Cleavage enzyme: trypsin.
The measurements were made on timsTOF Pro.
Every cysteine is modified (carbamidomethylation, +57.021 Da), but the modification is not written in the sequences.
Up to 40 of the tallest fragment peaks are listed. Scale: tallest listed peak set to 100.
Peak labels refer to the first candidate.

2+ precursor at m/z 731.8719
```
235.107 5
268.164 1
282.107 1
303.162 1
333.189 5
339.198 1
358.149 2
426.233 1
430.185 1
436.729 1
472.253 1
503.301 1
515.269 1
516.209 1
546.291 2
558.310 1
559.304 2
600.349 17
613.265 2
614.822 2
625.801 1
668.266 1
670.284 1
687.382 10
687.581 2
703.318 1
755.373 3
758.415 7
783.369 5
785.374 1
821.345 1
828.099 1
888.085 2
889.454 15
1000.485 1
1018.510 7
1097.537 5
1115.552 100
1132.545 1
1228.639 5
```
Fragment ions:
235.107	b2
268.164	int PGI
333.189	y2
503.301	y4
516.209	int PEMAS
600.349	y5
613.265	int PEMASP
614.822	y11(2+)
687.382	y6
758.415	y7
889.454	y8
1000.485	y9-H2O
1018.510	y9
1097.537	y10-H2O
1115.552	y10
1228.639	y11
Best hit: YAIPEMASPGIWK
Estimated probability: 99%
Elemental formula: C69H103N15O18S | Mass error: -2.3 ppm | Backbone bonds with an ion: 9 of 12 | Neutral mass: 1461.729 Da | Order not fixed by the main ion series: Y1-A2, G10-I11, W12-K13